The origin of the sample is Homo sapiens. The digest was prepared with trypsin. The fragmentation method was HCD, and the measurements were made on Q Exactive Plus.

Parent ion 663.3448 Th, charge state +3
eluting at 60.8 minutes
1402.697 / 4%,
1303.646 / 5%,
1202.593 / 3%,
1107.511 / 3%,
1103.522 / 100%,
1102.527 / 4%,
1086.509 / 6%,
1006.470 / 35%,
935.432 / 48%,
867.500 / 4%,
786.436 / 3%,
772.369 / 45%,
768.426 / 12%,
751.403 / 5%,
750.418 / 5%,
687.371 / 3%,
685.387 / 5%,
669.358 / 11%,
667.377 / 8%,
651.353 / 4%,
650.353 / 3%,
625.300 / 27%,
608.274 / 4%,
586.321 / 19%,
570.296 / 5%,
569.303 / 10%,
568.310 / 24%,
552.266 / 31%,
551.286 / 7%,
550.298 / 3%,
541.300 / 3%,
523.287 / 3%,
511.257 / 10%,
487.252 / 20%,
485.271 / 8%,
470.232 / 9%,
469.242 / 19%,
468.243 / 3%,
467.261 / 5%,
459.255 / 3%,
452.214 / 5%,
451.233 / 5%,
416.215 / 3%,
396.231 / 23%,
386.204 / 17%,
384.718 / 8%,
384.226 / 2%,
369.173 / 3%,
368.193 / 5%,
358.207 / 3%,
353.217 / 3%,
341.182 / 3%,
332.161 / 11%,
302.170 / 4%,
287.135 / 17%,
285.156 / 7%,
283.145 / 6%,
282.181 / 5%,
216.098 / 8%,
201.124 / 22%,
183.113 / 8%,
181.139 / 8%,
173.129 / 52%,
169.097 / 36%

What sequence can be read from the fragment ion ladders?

The precursor has m/z 663.3448 and charge 3+, which gives a neutral mass of 1987.013 Da.

y ladder, starting at 19.018 for water plus a proton, read from the C-terminus:
y1 181.139: +162.121 = R(+6.02)
y3 396.231: +215.092 = a mass that would fit N + T, or Q + S
y4 511.257: +115.026 = D
y5 625.300: +114.043 = N
y6 772.369: +147.069 = F
y7 935.432: +163.063 = Y
y8 1006.470: +71.038 = A
y9 1103.522: +97.052 = P
y10 1202.593: +99.071 = V
y11 1303.646: +101.053 = T
y12 1402.697: +99.051 = V
From the last y ion to the intact peptide (MH+): 585.32 = an unassigned stretch

b ladder, starting at 1.007 for a proton, read from the N-terminus:
b2 201.124: +200.117 = a mass that would fit L/I + S, or T + V
b3 302.170: +101.046 = T
b4 416.215: +114.045 = N
b5 487.252: +71.037 = A
b6 586.321: +99.069 = V
b7 685.387: +99.066 = V
b8 786.436: +101.049 = T

What the steps support is <gap 200.117>TNAVVTVPAYFND<gap 215.092>R[+6.0201]; they leave the rest open.

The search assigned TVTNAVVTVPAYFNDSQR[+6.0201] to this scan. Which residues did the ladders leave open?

200.117 Da is TV, whose residues add up to 200.116.
215.092 Da is SQ, whose residues add up to 215.091.
Total: 1987.011 Da calculated, 1987.013 Da from the precursor.

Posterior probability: 0.99
Ion assignments:
PA internal 169.097
a2 173.129
y1 181.139
b2-H2O 183.113
b2 201.124
TN internal 216.098
NAV internal 285.156
TNA internal 287.135
b3 302.170
PAY internal 332.161
NAVV internal 384.226
VTNA internal 386.204
y3 396.231
b4 416.215
a5 459.255
b5-H2O 469.242
b5 487.252
y4 511.257
y9²⁺ 552.266
b6-H2O 568.310
b6 586.321
y5-NH3 608.274
y5 625.300
b7-H2O 667.377
b7 685.387
b8-H2O 768.426
y6 772.369
b8 786.436
b9-H2O 867.500
y7 935.432
y8 1006.470
y9 1103.522
y10 1202.593
y11 1303.646
y12 1402.697